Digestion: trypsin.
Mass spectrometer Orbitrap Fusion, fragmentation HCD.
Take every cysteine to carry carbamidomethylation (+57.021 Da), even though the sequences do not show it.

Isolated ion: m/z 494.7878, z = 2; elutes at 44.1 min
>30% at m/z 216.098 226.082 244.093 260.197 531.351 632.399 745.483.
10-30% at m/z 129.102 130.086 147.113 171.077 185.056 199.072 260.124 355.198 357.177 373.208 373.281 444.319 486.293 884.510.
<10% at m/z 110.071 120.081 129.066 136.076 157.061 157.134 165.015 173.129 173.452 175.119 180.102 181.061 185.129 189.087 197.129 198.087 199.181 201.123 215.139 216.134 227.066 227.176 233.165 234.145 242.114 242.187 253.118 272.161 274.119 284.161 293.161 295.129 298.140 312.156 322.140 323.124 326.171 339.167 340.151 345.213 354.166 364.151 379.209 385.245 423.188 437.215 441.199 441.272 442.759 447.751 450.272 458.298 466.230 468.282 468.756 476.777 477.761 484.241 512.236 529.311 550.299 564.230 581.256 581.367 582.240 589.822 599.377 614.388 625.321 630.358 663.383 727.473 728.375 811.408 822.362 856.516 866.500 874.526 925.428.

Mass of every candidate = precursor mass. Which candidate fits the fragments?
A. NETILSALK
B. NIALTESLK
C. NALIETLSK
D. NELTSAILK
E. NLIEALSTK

D: NELTSAILK. In terms of matched b and y ions, the counts are 6 for A, 3 for B, 3 for C, 10 for D and 2 for E.

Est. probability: 99%
Peak identities:
147.113 y1
260.197 y2
373.281 y3
444.319 y4
531.351 y5
632.399 y6
745.483 y7
874.526 y8
244.093 b2
357.177 b3
129.102 y1-H2O
130.086 y1-NH3
242.187 y2-H2O
614.388 y6-H2O
727.473 y7-H2O
856.516 y8-H2O
226.082 b2-H2O
227.066 b2-NH3
339.167 b3-H2O
340.151 b3-NH3
441.199 b4-NH3
216.098 a2
157.134 int(AI-CO)
171.077 int(TS-H2O)
185.129 int(AI)
189.087 int(TS)
197.129 int(LT-H2O)
199.181 int(IL-CO)
215.139 int(LT)
227.176 int(IL)
242.114 int(TSA-H2O)
260.124 int(TSA)
272.161 int(SAI)
373.208 int(LTSA)
385.245 int(SAIL)